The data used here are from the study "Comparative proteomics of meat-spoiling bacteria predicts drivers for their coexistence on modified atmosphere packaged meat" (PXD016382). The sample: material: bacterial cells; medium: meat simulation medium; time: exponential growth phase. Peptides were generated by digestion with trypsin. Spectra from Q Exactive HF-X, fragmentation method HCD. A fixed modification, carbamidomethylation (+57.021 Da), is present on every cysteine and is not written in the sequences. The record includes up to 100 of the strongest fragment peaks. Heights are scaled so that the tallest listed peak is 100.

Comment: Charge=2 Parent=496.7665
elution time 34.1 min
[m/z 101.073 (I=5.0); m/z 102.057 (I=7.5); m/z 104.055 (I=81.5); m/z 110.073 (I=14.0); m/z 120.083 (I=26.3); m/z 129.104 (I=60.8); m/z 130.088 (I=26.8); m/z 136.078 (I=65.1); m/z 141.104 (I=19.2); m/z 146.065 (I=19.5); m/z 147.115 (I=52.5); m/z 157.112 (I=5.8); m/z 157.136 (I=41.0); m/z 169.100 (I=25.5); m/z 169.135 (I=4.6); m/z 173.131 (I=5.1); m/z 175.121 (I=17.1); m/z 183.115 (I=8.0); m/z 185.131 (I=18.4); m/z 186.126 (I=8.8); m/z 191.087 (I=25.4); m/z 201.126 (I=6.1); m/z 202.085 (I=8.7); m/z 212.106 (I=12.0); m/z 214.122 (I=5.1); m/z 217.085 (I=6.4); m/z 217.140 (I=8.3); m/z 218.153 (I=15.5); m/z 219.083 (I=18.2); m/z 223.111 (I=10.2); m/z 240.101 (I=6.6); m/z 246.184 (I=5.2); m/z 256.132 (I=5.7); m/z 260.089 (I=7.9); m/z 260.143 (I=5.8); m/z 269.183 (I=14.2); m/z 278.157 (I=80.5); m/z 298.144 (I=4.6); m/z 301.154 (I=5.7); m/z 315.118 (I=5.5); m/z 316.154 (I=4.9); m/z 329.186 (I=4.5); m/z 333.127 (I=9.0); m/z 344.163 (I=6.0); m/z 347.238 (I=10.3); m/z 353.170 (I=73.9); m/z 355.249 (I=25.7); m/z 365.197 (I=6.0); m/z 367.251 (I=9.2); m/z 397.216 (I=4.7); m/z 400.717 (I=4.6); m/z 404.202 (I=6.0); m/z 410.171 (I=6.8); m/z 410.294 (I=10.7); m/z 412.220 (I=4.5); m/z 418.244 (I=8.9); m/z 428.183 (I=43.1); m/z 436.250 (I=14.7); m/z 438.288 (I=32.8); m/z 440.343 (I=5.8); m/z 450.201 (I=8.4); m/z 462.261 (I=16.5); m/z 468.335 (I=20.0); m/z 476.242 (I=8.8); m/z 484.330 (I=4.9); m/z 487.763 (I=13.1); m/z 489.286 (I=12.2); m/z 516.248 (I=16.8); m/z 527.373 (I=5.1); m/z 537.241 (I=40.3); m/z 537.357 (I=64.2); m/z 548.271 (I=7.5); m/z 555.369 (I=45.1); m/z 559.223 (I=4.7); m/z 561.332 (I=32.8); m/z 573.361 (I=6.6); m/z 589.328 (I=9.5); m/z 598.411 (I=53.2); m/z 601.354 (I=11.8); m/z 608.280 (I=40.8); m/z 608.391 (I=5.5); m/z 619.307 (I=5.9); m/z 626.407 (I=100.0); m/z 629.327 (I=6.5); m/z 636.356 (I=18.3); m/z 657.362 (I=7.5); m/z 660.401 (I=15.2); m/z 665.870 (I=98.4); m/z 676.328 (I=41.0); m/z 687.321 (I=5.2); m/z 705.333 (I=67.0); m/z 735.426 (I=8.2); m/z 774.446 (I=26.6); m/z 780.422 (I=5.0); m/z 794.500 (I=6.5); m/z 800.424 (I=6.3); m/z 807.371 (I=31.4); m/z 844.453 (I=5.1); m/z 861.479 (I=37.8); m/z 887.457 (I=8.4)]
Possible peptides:
1) MSNVVDTVK, probability 0.99
Molecular formula: C41H73N11O15S
Calculated monoisotopic mass: 991.5008 Da
Mass error: +17.7 ppm
Share of listed intensity explained: 22%
Bond coverage: 7 of 8
Measured neutral mass: 991.518 Da
Order taken from the database: D6-T7
Peak annotations: 104.055 [Imm-M], 129.104 [y1-H2O], 130.088 [y1-NH3], 147.115 [y1], 191.087 [a2], 219.083 [b2], 246.184 [y2], 315.118 [b3-H2O], 333.127 [b3], 462.261 [y4], 487.763 [parent-H2O^2], 561.332 [y5], 660.401 [y6], 774.446 [y7], 844.453 [y8-NH3], 861.479 [y8]